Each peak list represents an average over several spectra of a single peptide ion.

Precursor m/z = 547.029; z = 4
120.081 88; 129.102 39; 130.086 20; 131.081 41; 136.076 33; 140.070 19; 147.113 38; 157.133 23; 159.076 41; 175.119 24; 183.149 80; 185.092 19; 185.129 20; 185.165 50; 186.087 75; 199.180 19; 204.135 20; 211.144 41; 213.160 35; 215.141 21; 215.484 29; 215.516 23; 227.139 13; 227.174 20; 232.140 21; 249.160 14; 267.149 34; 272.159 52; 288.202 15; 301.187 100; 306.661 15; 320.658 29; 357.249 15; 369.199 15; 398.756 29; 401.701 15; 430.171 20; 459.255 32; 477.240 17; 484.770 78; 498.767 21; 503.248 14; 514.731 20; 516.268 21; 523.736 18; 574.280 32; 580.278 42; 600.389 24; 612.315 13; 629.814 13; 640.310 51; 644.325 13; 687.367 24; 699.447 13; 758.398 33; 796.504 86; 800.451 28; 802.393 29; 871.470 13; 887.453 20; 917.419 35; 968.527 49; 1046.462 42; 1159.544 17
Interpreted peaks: y1 = 147.113 | y2 = 204.135 | y3 = 301.187 | y5 = 459.255 | y6 = 574.280 | y7 = 687.367 | y9 = 887.453 | y13^3+ = 477.240 | y1-H2O = 129.102 | y1-NH3 = 130.086 | immonium Y = 136.076
Plausible peptides:
1. AAAKGM[+15.9949]PLYEHIAELN[+0.9840]GTPGK | 90%
Modified residues: oxidation on M6 and deamidation on N16 | Elemental formula: C96H153N25O31S | Matched intensity: 19% | Protein: Enolase (eno, P0A6P9) | Organism: Escherichia coli

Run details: organism=Escherichia coli. Precursor fragmentation: HCD.